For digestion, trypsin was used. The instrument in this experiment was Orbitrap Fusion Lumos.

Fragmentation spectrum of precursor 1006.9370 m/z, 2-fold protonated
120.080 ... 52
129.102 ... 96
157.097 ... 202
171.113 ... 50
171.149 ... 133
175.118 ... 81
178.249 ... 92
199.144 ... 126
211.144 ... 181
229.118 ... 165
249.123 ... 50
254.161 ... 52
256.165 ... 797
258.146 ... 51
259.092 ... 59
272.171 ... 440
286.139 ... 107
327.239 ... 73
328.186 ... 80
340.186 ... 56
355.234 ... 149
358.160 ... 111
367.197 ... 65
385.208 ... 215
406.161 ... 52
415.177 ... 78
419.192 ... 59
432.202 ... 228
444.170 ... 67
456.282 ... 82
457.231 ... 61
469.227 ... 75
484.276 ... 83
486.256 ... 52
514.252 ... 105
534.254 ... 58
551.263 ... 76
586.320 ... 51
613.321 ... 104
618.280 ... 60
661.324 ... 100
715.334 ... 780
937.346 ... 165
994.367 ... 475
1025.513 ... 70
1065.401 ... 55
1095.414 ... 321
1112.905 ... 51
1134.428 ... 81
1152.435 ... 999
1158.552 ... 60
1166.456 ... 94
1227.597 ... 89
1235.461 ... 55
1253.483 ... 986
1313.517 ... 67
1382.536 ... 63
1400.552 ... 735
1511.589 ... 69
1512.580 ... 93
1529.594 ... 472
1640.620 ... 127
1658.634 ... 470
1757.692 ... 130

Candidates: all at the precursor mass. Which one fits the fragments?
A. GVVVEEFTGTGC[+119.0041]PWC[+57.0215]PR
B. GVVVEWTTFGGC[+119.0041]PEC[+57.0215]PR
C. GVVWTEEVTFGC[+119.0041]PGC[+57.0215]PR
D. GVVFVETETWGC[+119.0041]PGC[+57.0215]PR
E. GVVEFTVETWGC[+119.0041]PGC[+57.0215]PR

Result: A, GVVVEEFTGTGC[+119.0041]PWC[+57.0215]PR.

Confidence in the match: 90%
Peak identities: y9 1152.435 | y10 1253.483 | b3 256.165 | y5 715.334 | y11 1400.552 | y7 994.367 | y12 1529.594 | y13 1658.634 | y2 272.171 | y8 1095.414 | y3 432.202 | b2 157.097 | int. VE 229.118 | y6 937.346 | b4 355.234 | int. VV-CO 171.149 | y14 1757.692 | y13-H2O 1640.620 | int. VV 199.144 | int. VEE 358.160 | b6 613.321 | a2 129.102 | y12-NH3 1512.580 | b5 484.276 | a5 456.282 | y1 175.118 | y9-H2O 1134.428 | int. VVE 328.186 | y3-NH3 415.177 | a4 327.239 | y12-H2O 1511.589 | int. PWC[+57.0215] 444.170 | y11-H2O 1382.536 | int. VVEE 457.231 | y4 618.280 | int. EE 259.092 | y2-H2O 254.161 | F immonium 120.080 | int. EEF 406.161 | int. FT 249.123